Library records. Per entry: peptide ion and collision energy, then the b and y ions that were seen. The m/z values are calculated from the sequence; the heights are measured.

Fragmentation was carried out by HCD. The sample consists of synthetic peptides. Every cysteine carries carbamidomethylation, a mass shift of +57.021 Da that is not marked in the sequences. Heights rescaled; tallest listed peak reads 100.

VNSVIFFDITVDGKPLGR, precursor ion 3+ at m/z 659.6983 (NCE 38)
627.39(100%) (y6)
942.54(73%) (y9)
742.42(62%) (y7)
442.28(58%) (y4)
301.15(44%) (b3)
214.12(42%) (b2)
841.49(40%) (y8)
1170.65(32%) (y11)
1055.62(23%) (y10)
659.36(22%) (y12++)
660.37(21%) (b6)
1317.72(20%) (y12)
175.12(15%) (y1)
1464.78(12%) (y13)
471.77(11%) (y9++)
570.37(8%) (y5)
732.90(8%) (y13++)
585.83(7%) (y11++)
528.31(7%) (y10++)
232.14(7%) (y2)
400.22(5%) (b4)
371.71(5%) (y7++)
789.44(4%) (y14++)
421.25(4%) (y8++)
314.20(3%) (y6++)
1577.87(3%) (y14)
345.22(2%) (y3)
882.49(2%) (y16++)

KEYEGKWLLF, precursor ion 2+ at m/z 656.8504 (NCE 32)
279.17(100%) (y2)
517.77(84%) (b8++)
1034.53(78%) (b8)
735.37(75%) (b6)
574.31(63%) (b9++)
166.09(51%) (y1)
461.23(35%) (b7++)
550.25(34%) (b4)
921.45(33%) (b7)
1055.56(31%) (y8)
258.14(31%) (b2)
421.21(29%) (b3)
763.45(25%) (y6)
607.27(23%) (b5)
1184.60(17%) (y9)
892.49(12%) (y7)
1147.61(12%) (b9)
706.43(7%) (y5)
578.33(3%) (y4)
392.25(3%) (y3)
528.28(2%) (y8++)

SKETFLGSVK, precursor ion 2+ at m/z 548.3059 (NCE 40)
147.11(100%) (y1)
390.23(90%) (y4)
216.13(72%) (b2)
880.48(59%) (y8)
503.32(55%) (y5)
751.43(47%) (y7)
246.18(41%) (y2)
345.18(37%) (b3)
333.21(36%) (y3)
650.39(28%) (y6)
593.29(7%) (b5)
446.22(7%) (b4)
763.40(6%) (b7)
504.79(4%) (y9++)
850.43(3%) (b8)
706.38(3%) (b6)

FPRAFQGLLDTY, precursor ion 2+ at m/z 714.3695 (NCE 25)
623.83(100%) (b11++)
1030.58(99%) (b9)
573.31(99%) (b10++)
917.50(94%) (b8)
283.13(83%) (y2)
1145.61(72%) (b10)
624.32(52%) (y5)
747.39(38%) (b6)
459.25(32%) (b8++)
182.08(31%) (y1)
398.16(23%) (y3)
804.42(21%) (b7)
515.80(20%) (b9++)
619.34(16%) (b5)
511.24(14%) (y4)
1246.66(12%) (b11)
401.23(7%) (b3)
640.84(6%) (y11++)
472.27(6%) (b4)
681.35(6%) (y6)
402.71(4%) (b7++)
809.40(4%) (y7)
1183.61(3%) (y10)
592.31(2%) (y10++)
245.13(2%) (b2)
956.47(1%) (y8)
1280.66(1%) (y11)
374.20(1%) (b6++)
1027.51(1%) (y9)

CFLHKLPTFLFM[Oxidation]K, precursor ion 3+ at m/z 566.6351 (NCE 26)
450.24(100%) (y7++)
899.47(77%) (y7)
400.22(69%) (b6++)
799.43(51%) (b6)
701.37(51%) (y5)
639.36(43%) (y10++)
695.90(40%) (y11++)
686.34(32%) (b5)
308.11(32%) (b2)
554.30(28%) (y4)
147.11(25%) (y1)
802.42(24%) (y6)
441.22(20%) (y3)
499.27(17%) (b8++)
769.43(16%) (y12++)
343.68(16%) (b5++)
448.74(15%) (b7++)
558.25(13%) (b4)
702.88(13%) (b11++)
421.19(12%) (b3)
776.40(12%) (b12++)
572.80(10%) (b9++)
570.83(7%) (y9++)
294.15(6%) (y2)
629.34(6%) (b10++)
506.78(5%) (y8++)
1012.55(5%) (y8)

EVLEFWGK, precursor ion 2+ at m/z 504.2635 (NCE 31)
537.28(100%) (y4)
666.32(84%) (y5)
779.41(84%) (y6)
390.21(72%) (y6++)
390.21(72%) (y3)
204.13(56%) (y2)
229.12(22%) (b2)
147.11(8%) (y1)
878.48(2%) (y7)
342.20(2%) (b3)
471.24(1%) (b4)

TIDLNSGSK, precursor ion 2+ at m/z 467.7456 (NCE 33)
720.35(100%) (y7)
605.33(15%) (y6)
215.14(15%) (b2)
492.24(12%) (y5)
378.20(12%) (y4)
147.11(9%) (y1)
291.17(8%) (y3)
330.17(5%) (b3)
234.14(5%) (y2)
833.44(5%) (y8)
303.17(1%) (y6++)

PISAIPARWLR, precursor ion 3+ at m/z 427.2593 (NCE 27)
535.32(100%) (y9++)
591.86(39%) (y10++)
211.14(14%) (b2)
482.30(12%) (b5)
175.12(7%) (y1)
399.74(5%) (y6++)
491.80(4%) (y8++)
369.21(4%) (b4)
474.28(2%) (y3)
288.20(2%) (y2)
456.28(1%) (y7++)